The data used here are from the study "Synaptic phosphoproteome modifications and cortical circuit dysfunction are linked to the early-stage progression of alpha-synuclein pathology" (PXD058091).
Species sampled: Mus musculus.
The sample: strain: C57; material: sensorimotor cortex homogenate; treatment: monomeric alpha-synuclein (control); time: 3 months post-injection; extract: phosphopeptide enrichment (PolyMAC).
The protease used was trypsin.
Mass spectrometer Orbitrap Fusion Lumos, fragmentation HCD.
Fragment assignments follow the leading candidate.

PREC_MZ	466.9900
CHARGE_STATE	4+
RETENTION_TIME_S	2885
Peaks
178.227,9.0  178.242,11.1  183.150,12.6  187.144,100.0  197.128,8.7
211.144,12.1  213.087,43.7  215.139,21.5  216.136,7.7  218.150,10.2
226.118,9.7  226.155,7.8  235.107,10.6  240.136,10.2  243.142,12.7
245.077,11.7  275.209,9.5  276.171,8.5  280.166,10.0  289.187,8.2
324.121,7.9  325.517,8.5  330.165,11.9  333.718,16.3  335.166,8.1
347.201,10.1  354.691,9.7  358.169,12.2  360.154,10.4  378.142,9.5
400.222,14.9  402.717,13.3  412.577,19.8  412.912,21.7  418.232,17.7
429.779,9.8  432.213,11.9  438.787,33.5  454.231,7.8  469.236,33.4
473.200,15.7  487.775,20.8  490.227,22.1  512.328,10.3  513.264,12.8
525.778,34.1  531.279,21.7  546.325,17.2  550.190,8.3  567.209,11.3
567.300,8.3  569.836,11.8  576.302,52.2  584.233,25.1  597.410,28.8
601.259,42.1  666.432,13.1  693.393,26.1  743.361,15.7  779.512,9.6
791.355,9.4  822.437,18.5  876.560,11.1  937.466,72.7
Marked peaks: 218.150 y2+ +AK | 289.187 y3+ +A | 418.232 y4+ +E | 546.325 y5+ +K | 693.393 y6+ +F | 347.201 y6++ | 822.437 y7+ +E | 937.466 y8+ +D | 469.236 y8++ | 525.778 y9++ +L | 576.302 y10++ +T | 243.142 b2+ +NK | 358.169 b3+ +D | 473.200 b4+ +D | 601.259 b5+ +Q | 400.222 y4-H2O+ | 402.717 y7-H2O++ | 567.300 y10-H2O++ | 226.118 b2-NH3+ | 584.233 b5-NH3+ | 330.165 internal TLD
Rank 1: NKDDQITLDEFKEAAK
ID confidence: very high, 99%
Alternative assignments: none
Mods: none
Elemental formula: C80H129N21O30
Theoretical neutral mass: 1863.9214 Da
Precursor mass error: +5.1 ppm
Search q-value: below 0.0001
From protein: Visinin-like protein 1 (Vsnl1, P62761)
Protein positions: 161-176
Species: Mus musculus
Neutral mass: 1863.931 Da
Order not shown by the fragments: N1-K2, A15-K16